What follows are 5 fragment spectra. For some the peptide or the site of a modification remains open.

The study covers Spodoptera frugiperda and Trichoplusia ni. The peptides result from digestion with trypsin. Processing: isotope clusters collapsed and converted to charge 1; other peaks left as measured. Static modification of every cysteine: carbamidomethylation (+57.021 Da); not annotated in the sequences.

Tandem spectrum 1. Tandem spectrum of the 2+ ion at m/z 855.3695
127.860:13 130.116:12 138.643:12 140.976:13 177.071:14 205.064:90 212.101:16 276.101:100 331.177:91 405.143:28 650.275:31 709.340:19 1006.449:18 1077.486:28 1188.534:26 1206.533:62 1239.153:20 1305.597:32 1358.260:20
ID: M[+15.9949]GAEVEADQLGDEW[+15.9949]K [likely]
Explained peaks: 177.07 is a2; 205.06 is b2; 212.10 is b3-CH4SO; 276.10 is b3; 331.18 is y2-H2O; 405.14 is b4; 650.28 is y5; 1006.45 is y8; 1077.49 is y9; 1206.53 is y10; 1305.60 is y11

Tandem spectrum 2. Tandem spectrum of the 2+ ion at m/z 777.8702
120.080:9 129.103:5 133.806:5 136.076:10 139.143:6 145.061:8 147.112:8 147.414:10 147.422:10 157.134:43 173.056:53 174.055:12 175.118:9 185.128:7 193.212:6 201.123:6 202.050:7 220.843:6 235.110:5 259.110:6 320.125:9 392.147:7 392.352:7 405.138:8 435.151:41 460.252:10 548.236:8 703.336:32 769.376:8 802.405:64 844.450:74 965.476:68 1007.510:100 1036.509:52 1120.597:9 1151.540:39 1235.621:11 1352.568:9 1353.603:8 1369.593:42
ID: [+43.0058]-EFDLYANVRPCK [very likely]
Molecular formula: C68H103N19O21S; Error: -2.5 ppm; Matched intensity: 46%
Explained peaks: 120.08 is imm. F; 129.10 is y1-H2O; 136.08 is imm. Y; 145.06 is a1; 147.11 is y1; 173.06 is b1; 320.13 is b2; 435.15 is b3; 548.24 is b4; 844.45 is y7; 1007.51 is y8; 1120.60 is y9; 1151.54 is b9; 1235.62 is y10

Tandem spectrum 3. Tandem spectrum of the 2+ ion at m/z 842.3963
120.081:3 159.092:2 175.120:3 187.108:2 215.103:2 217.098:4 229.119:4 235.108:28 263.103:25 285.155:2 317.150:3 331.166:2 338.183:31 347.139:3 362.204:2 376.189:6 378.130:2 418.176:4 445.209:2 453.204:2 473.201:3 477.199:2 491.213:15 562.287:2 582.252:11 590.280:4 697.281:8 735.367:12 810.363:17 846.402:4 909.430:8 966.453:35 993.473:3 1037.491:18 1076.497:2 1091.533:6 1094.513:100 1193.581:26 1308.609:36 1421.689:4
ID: N[+0.9840]FIDVGAGVIDEDYR [near certain]
Molecular formula: C74H110N18O27; Error: -0.4 ppm; Matched intensity: 88%
Explained peaks: 120.08 is imm. F; 175.12 is y1; 187.11 is internal DV-CO; 215.10 is internal DV; 229.12 is internal ID; 235.11 is a2; 263.10 is b2; 285.16 is internal VGAG; 338.18 is y2; 376.19 is b3; 473.20 is b4-H2O; 491.21 is b4; 562.29 is a5; 582.25 is y4; 590.28 is b5; 697.28 is y5; 810.36 is y6; 909.43 is y7; 966.45 is y8; 1037.49 is y9; 1076.50 is y10-H2O; 1094.51 is y10; 1193.58 is y11; 1308.61 is y12; 1421.69 is y13

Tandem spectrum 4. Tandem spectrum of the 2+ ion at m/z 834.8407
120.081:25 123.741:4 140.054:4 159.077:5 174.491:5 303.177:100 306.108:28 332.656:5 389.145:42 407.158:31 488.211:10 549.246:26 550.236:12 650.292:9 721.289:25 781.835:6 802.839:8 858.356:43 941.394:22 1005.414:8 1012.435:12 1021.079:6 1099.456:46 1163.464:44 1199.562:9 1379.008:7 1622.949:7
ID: [+43.0058]-DFTVSAM[+15.9949]HGDMDQR [very likely]
Molecular formula: C66H101N21O26S2; Error: +0.0 ppm; Matched intensity: 86%
Explained peaks: 120.08 is imm. F; 159.08 is internal SA; 303.18 is y2; 306.11 is b2; 389.15 is b3-H2O; 407.16 is b3; 488.21 is b4-H2O; 549.25 is y4; 721.29 is y6; 802.84 is precursor-CH4SO++; 858.36 is y7; 941.39 is y8-CH4SO; 1005.41 is b9; 1012.44 is y9-CH4SO; 1099.46 is y10-CH4SO; 1163.46 is y10

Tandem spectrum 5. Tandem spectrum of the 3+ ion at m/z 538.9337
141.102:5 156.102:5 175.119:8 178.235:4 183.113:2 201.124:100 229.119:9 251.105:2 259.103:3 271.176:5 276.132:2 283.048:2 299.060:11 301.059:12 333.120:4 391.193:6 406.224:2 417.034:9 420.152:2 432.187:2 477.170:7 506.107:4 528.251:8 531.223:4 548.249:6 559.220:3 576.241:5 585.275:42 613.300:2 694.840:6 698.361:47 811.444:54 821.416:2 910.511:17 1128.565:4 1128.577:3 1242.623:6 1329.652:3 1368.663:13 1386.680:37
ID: DIGSNW[+31.9898]VILGHSER [very likely]
Molecular formula: C69H107N21O24; Error: -0.3 ppm; Matched intensity: 80%
Explained peaks: 175.12 is y1; 201.12 is a2; 229.12 is b2; 259.10 is internal GSN; 333.12 is internal NW[+31.9898]; 391.19 is y3; 406.22 is y7++; 420.15 is internal SNW[+31.9898]; 432.19 is internal NW[+31.9898]V; 477.17 is internal GSNW[+31.9898]; 528.25 is y4; 585.28 is y5; 613.30 is y10-NH3++; 698.36 is y6; 811.44 is y7; 910.51 is y8; 1128.58 is y9; 1242.62 is y10; 1329.65 is y11; 1368.66 is y12-H2O; 1386.68 is y12